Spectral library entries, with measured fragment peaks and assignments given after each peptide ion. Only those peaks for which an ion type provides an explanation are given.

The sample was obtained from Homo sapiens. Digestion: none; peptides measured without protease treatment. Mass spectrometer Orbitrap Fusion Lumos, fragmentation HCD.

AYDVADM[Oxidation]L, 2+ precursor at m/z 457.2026
132.102;0.17 (y(1)), 136.076;0.90 (immonium Y), 207.113;1.00 (a(2)), 215.139;0.12 (y(2)-CH4SO), 235.108;0.21 (b(2)),
279.137;0.15 (y(2)), 286.140;0.11 (int. DVA), 330.166;0.05 (y(3)-CH4SO), 334.107;0.20 (int. ADM[Oxidation]), 350.134;0.41 (b(3)),
376.154;0.05 (y(3)-H2O), 394.164;0.09 (y(3)), 401.166;0.12 (int. DVAD), 401.203;0.08 (y(4)-CH4SO), 421.209;0.06 (a(4)),
449.202;0.08 (b(4)), 465.202;0.05 (y(4)), 520.243;0.06 (b(5)), 615.301;0.26 (y(6)-CH4SO), 635.270;0.10 (b(6))
Confidence in the match: near certain

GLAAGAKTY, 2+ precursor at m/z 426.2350
115.087;0.10 (int. AA-CO), 129.066;0.01 (int. AG), 136.076;0.08 (immonium Y), 143.082;0.09 (int. AA), 143.118;1.00 (a(2)),
157.134;0.02 (int. LA-CO), 171.113;0.54 (b(2)), 182.081;0.08 (y(1)), 185.129;0.03 (int. LA), 200.103;0.08 (int. AAG),
200.139;0.12 (int. AK), 230.150;0.02 (int. KT), 242.150;0.32 (b(3)), 257.161;0.14 (int. GAK), 265.118;0.02 (y(2)-H2O),
271.140;0.12 (int. AAGA), 283.128;0.05 (y(2)), 285.191;0.03 (a(4)), 305.663;0.02 (y(6) 2+), 313.186;0.02 (b(4)),
326.693;0.01 (b(8)-H2O 2+), 328.198;0.11 (int. AGAK), 358.208;0.14 (int. GAKT), 411.223;0.16 (y(3)), 417.227;0.02 (prec-H2O 2+),
482.263;0.06 (y(4)), 521.272;0.05 (y(5)-H2O), 539.282;0.33 (y(5)), 592.310;0.02 (y(6)-H2O), 610.320;0.26 (y(6)),
663.346;0.04 (y(7)-H2O), 670.391;0.02 (b(8)), 681.357;0.30 (y(7))
Confidence in the match: near certain